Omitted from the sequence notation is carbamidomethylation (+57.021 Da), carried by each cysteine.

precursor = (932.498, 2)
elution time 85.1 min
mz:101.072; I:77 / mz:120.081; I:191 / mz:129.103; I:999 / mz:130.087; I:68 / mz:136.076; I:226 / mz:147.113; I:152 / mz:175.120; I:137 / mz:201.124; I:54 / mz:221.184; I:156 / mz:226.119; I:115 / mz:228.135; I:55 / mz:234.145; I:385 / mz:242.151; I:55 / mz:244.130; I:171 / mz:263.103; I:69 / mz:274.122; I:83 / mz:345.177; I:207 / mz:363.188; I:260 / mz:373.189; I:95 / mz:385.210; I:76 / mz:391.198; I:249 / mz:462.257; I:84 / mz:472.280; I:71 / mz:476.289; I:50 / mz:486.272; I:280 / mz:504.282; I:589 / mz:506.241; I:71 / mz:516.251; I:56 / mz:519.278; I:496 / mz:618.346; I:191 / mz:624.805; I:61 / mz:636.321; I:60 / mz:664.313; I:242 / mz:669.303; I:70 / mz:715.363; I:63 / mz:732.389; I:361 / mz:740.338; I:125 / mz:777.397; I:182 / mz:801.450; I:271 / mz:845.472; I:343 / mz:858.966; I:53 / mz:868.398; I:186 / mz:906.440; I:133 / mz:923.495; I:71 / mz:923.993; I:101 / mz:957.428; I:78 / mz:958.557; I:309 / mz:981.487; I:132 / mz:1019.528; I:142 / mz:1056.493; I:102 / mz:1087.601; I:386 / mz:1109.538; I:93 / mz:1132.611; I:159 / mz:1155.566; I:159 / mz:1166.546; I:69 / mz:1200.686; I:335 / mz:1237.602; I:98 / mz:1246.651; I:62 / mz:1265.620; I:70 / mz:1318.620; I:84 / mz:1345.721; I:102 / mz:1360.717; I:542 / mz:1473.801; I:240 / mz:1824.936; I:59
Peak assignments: 147.113 -> y1 | 234.145 -> y2 | 363.188 -> y3 | 462.257 -> y4 | 519.278 -> y5 | 618.346 -> y6 | 732.389 -> y7 | 845.472 -> y8 | 958.557 -> y9 | 1087.601 -> y10 | 1200.686 -> y11 | 1360.717 -> y12 | 1473.801 -> y13 | 801.450 -> y14++ | 858.966 -> y15++ | 263.103 -> b2 | 391.198 -> b3 | 504.282 -> b4 | 664.313 -> b5 | 777.397 -> b6 | 906.440 -> b7 | 1019.528 -> b8 | 1132.611 -> b9 | 1246.651 -> b10 | 1345.721 -> b11 | 129.103 -> y1-H2O | 130.087 -> y1-NH3 | 345.177 -> y3-H2O | 715.363 -> y7-NH3 | 373.189 -> b3-H2O | 486.272 -> b4-H2O | 476.289 -> a4 | 636.321 -> a5 | 923.495 -> precursor-H2O++ | 923.993 -> precursor-NH3++ | 228.135 -> int(LN) | 244.130 -> int(DK) | 274.122 -> int(LC) | 385.210 -> int(VGVE) | 516.251 -> int(LCLE) | 120.081 -> imm(F)
Match: FDKLCLELLNVGVESK
Reliability: 99%
Alternatives: none
Modifications: only the fixed ones
Molecular formula: C83H138N20O26S
Monoisotopic mass: 1862.9812 Da
Explained intensity: 79%
From protein: Eukaryotic translation initiation factor 4 gamma 2 (EIF4G2, P78344)
Protein's organism: Homo sapiens
Stretches of unproven order: none

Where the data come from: The sample under study is from Homo sapiens. The proteins were cleaved with trypsin. Ion dissociation was performed by HCD.